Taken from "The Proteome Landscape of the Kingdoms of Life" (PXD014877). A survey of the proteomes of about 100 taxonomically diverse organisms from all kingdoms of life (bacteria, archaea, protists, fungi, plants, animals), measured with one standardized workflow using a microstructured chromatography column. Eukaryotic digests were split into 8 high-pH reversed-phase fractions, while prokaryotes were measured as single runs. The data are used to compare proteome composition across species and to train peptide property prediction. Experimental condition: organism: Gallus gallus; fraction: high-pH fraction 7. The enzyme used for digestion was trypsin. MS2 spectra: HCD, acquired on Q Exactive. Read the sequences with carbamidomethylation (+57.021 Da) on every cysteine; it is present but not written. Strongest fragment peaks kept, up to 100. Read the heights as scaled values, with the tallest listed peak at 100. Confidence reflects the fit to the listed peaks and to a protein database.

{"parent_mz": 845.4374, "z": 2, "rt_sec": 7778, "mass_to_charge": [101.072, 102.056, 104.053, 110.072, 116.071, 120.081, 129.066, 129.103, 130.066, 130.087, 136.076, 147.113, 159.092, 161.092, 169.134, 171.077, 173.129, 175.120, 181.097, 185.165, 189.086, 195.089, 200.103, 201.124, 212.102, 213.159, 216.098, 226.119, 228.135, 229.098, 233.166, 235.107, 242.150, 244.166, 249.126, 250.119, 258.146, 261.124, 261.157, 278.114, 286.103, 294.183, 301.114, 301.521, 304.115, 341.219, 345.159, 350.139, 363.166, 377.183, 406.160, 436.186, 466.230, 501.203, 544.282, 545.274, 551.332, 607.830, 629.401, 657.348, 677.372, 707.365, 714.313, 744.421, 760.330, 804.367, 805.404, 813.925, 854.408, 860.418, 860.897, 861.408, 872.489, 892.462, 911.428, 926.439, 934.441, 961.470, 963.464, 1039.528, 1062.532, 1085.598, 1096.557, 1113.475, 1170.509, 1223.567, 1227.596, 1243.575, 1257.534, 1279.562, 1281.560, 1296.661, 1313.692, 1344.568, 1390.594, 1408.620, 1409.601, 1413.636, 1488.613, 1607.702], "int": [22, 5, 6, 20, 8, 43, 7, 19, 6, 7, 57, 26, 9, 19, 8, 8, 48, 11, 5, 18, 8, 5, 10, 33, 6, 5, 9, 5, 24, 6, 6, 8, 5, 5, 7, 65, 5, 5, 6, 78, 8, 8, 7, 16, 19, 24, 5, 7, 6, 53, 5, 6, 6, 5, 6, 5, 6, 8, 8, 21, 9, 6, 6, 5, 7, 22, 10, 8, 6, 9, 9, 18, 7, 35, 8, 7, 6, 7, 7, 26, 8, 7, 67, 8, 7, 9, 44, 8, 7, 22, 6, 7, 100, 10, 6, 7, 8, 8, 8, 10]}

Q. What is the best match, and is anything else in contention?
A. NYVPMNVQDLQLQK
Chance of being right: 0.99

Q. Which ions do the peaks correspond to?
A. 147.113 (y1) | 629.401 (y5) | 744.421 (y6) | 872.489 (y7) | 1085.598 (y9) | 1313.692 (y11) | 657.348 (y11++) | 278.114 (b2) | 377.183 (b3) | 129.103 (y1-H2O) | 130.087 (y1-NH3) | 258.146 (y2-NH3) | 1296.661 (y11-NH3) | 250.119 (a2) | 345.159 (internal MNV) | 101.072 (imm(Q)) | 104.053 (imm(M)) | 136.076 (imm(Y))

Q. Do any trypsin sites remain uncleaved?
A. Missed cleavages: none.